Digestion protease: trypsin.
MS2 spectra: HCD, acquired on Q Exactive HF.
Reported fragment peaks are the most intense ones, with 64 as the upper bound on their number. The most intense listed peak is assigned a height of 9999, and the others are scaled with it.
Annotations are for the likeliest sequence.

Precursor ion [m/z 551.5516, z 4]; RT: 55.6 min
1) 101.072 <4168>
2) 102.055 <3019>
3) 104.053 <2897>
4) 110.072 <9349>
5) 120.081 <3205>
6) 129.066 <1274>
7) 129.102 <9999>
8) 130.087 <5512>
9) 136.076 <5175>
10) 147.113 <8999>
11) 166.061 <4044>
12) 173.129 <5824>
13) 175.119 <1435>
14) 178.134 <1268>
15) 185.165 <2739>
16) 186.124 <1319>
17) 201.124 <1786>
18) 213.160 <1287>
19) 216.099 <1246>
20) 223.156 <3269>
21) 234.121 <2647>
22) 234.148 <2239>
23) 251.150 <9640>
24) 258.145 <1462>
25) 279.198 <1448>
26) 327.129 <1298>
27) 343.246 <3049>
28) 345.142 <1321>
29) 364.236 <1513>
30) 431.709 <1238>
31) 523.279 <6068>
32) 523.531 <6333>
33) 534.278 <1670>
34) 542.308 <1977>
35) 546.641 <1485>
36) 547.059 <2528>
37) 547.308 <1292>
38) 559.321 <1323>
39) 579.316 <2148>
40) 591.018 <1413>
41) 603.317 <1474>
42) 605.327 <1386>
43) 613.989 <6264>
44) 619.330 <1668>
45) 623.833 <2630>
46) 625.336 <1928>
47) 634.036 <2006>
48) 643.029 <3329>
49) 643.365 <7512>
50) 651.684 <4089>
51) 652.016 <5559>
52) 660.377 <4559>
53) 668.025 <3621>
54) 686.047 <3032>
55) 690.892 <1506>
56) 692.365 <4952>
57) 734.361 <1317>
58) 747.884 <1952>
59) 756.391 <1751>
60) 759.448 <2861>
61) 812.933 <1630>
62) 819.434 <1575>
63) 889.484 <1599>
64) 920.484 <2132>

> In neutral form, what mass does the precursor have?
The calculation (m/z − 1.00728) × 4 returns 2202.177 Da.

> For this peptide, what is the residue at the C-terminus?
K, lysine.

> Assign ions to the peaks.
147.113 y1 +K, 623.833 y11++, 692.365 y12++ +H, 756.391 y13++ +Q, 812.933 y14++ +L, 920.484 y16++ +SQ, 613.989 y16+++, 651.684 y17+++ +I, 523.279 y18++++ +H, 251.150 b2 +LH, 364.236 b3 +I, 129.102 y1-H2O, 130.087 y1-NH3, 747.884 y13-NH3++, 223.156 a2, 101.072 immonium Q, 102.055 immonium E, 104.053 immonium M, 110.072 immonium H, 523.531 y18++++ iso1, 652.016 y17+++ iso1

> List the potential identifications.
LHISQLQHENSILRGAQMK
Match probability: 99%